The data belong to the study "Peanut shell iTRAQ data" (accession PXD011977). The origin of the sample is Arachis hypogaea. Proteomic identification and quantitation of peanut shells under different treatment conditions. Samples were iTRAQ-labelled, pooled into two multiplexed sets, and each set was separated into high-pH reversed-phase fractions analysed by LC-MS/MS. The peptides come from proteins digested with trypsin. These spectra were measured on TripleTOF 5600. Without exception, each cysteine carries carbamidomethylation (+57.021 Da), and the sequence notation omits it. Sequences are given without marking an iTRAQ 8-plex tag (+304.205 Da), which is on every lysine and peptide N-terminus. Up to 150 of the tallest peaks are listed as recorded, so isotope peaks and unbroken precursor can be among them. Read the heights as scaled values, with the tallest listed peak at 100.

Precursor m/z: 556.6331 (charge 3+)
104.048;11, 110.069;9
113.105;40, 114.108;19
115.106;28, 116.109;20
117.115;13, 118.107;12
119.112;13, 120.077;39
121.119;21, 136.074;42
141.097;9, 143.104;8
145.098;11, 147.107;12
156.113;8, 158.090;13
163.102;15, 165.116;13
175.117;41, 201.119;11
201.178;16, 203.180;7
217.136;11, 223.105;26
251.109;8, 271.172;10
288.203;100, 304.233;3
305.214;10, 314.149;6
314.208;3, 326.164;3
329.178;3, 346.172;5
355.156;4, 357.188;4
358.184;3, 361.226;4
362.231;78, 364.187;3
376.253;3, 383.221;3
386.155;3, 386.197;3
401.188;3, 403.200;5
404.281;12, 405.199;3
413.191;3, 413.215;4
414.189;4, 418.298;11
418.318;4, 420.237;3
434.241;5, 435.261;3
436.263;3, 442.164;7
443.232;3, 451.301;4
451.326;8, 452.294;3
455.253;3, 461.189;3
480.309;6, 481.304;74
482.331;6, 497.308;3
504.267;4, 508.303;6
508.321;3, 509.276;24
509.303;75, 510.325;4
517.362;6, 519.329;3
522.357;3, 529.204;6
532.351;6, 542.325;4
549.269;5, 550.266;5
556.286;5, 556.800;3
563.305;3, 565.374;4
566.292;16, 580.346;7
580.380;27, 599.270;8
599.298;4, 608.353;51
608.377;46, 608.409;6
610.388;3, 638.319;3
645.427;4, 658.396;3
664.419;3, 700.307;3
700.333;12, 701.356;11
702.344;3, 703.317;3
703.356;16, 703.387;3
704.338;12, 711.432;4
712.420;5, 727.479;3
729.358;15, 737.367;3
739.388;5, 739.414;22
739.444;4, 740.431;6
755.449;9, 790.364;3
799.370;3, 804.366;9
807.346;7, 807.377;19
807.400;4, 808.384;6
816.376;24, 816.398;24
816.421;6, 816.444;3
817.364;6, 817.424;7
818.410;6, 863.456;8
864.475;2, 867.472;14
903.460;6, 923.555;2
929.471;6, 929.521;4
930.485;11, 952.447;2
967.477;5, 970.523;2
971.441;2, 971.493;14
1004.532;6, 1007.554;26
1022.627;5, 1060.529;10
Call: GFVMISYYDIR - confident
Mods: only the fixed ones; Theoretical neutral mass: 1666.8696 Da; Bonds covered: 9 of 10; Neutral mass: 1666.877 Da; Order not shown by the fragments: Y8-D9
Ion assignments:
- y2, 288.203
- b1, 362.231
- b2, 509.303
- a2, 481.304
- b3, 608.377
- Y immonium, 136.074
- y1, 175.117
- reporter, 113.105
- reporter, 115.106
- a3, 580.380
- y6, 816.398
- b4, 739.414
- reporter, 121.119
- reporter, 116.109
- reporter, 114.108
- y4, 566.292
- y5, 729.358
- reporter, 119.112
- y1-NH3, 158.090
- reporter, 117.115
- reporter, 118.107
- tag ion, 305.214
- y8, 1060.529
- y2-NH3, 271.172
- internal-YYD, 442.164
- y7, 929.471
- y4-NH3, 549.269
- y6-NH3, 799.370
- y3-NH3, 386.197
- internal-ISY, 364.187